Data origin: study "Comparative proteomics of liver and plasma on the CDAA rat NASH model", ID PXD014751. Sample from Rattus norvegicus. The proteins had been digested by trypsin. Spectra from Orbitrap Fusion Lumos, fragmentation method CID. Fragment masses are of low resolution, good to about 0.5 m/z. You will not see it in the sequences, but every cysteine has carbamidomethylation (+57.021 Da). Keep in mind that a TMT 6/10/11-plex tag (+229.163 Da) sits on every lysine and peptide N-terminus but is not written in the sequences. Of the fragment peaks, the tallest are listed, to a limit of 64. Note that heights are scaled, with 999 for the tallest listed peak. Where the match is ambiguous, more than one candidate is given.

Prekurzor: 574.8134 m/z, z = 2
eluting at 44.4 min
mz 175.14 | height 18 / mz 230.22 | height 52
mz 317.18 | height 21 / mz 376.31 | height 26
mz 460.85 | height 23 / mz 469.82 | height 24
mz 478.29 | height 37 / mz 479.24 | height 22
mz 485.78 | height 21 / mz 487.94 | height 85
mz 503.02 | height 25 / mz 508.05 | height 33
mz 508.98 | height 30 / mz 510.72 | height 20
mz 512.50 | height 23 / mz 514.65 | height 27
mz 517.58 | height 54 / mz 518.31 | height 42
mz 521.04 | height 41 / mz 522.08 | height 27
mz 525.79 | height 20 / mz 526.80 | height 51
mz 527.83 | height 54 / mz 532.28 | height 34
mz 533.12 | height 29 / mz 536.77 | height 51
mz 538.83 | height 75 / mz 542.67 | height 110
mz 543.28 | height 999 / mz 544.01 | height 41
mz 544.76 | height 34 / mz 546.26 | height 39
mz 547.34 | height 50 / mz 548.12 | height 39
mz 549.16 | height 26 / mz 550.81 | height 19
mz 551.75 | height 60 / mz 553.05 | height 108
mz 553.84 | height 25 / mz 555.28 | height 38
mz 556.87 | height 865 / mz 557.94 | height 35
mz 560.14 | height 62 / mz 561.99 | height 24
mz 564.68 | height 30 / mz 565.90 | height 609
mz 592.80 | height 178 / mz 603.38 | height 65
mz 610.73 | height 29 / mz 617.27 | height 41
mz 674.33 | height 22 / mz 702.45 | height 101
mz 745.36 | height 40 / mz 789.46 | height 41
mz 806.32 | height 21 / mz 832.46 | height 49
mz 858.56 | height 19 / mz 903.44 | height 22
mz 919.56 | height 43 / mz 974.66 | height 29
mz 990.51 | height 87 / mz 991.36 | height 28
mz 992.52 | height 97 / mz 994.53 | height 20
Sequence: SSQAVSNAR
Confidence in the match: 95%
Competing matches: n/a
Modifications: only the fixed ones; Calculated mass: 1147.6148 Da; Matched intensity: 22%; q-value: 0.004; Peptide ends: one end was not made by the enzyme; Stretches of unproven order: none
What each peak is: 175.14 y1; 317.18 b1; 376.31 a2; 532.28 b3; 546.26 y5; 565.90 precursor-H2O^2; 603.38 b4; 617.27 y6; 702.45 b5; 745.36 y7; 789.46 b6; 832.46 y8; 903.44 b7; 974.66 b8